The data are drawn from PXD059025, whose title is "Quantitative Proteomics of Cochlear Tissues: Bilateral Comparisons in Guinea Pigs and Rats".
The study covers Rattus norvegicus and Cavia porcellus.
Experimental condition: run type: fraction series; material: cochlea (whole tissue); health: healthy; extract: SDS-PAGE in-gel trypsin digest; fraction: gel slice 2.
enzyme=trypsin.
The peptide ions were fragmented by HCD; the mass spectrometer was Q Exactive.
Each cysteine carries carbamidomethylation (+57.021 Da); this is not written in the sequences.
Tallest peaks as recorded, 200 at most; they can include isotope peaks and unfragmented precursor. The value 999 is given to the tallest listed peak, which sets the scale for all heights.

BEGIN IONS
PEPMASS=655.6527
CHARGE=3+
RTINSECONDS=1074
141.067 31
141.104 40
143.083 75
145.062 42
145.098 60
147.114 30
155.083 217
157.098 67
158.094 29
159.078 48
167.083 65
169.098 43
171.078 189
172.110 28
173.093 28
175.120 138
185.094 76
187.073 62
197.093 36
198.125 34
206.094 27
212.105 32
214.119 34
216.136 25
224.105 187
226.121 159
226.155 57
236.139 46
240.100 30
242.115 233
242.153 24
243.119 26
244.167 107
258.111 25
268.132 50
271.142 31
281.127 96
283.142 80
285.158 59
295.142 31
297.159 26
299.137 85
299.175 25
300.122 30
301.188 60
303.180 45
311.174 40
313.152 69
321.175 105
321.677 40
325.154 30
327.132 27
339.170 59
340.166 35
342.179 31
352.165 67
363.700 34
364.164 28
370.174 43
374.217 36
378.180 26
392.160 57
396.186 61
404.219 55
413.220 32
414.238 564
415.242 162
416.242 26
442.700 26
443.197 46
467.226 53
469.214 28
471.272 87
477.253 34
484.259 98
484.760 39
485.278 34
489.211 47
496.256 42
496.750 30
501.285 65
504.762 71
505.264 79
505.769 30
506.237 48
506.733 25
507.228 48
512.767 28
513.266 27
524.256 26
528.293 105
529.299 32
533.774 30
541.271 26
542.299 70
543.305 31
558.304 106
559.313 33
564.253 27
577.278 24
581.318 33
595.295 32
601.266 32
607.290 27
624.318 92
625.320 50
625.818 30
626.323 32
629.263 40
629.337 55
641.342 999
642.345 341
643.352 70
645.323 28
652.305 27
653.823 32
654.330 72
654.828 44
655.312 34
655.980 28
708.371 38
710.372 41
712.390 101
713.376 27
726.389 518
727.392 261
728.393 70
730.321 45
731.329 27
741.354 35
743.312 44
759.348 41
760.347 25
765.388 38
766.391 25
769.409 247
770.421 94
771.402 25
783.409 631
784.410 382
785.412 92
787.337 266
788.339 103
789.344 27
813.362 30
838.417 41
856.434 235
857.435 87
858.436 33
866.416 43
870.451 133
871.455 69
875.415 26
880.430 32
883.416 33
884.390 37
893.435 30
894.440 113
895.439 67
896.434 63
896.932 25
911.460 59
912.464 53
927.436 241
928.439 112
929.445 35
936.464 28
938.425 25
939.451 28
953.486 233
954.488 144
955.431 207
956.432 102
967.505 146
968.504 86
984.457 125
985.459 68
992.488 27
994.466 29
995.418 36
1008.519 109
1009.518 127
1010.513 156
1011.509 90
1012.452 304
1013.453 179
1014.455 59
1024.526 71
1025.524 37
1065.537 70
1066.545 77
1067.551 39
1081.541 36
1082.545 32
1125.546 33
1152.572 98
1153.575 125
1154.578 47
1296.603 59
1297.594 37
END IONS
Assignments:
- y1 +R, 175.120
- y3 +GA, 303.180
- y4 +A, 374.217
- y5 +P, 471.272
- y5^2, 236.139
- y6 +G, 528.293
- y7 +P[Oxidation], 641.342
- y7^2, 321.175
- y9 +GA, 769.409
- y10 +S, 856.434
- y11 +P, 953.486
- y11^2, 477.253
- y12 +G, 1010.513
- y13 +A, 1081.541
- b6, 629.263
- b7 +T, 730.321
- b8 +G, 787.337
- b9 +P, 884.390
- b9^2, 442.700
- b10 +A, 955.431
- b11 +G, 1012.452
- y1-17, 158.094
- y7-17, 624.318
- y10-18, 838.417
- y11-17, 936.464
- y12-18^2, 496.750
- b10-18^2, 469.214
- b11-17, 995.418
- a8, 759.348
- a10, 927.436
- a11, 984.457
- int(GPS-18), 224.105
- int(GPA), 226.121
- int(GPS), 242.115
- int(P[Oxidation]GP), 268.132
- int(GPAG), 283.142
- int(PAGA), 297.159
- int(GPSG), 299.137
- int(AGPS), 313.152
- int(AP[Oxidation]GP), 339.170
- int(PAGPSG), 467.226
- int(GPS) iso1, 243.119
- y7^2 iso1, 321.677
- y6 iso1, 529.299
- y7-17 iso1, 625.320
- y7-17 iso2, 626.323
- y7 iso1, 642.345
- y7 iso2, 643.352
- b7 iso1, 731.329
- a8 iso1, 760.347
- b8 iso1, 788.339
- b8 iso2, 789.344
- y10 iso1, 857.435
- y10 iso2, 858.436
- a10 iso1, 928.439
- a10 iso2, 929.445
- y11 iso1, 954.488
- b10 iso1, 956.432
- a11 iso1, 985.459
- y12 iso1, 1011.509
- b11 iso1, 1013.453
- b11 iso2, 1014.455
- y13 iso1, 1082.545
Call: NGDRGETGPAGPSGAP[Oxidation]GPAGAR
Est. probability: 90%
Competing matches: n/a
Mods: oxidation on P16 | Mass error: +13.5 ppm | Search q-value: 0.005 | Protein's organism: Rattus norvegicus | Measured neutral mass: 1963.936 Da | Stretches of unproven order: N1-E6, G14-A15, G20-A21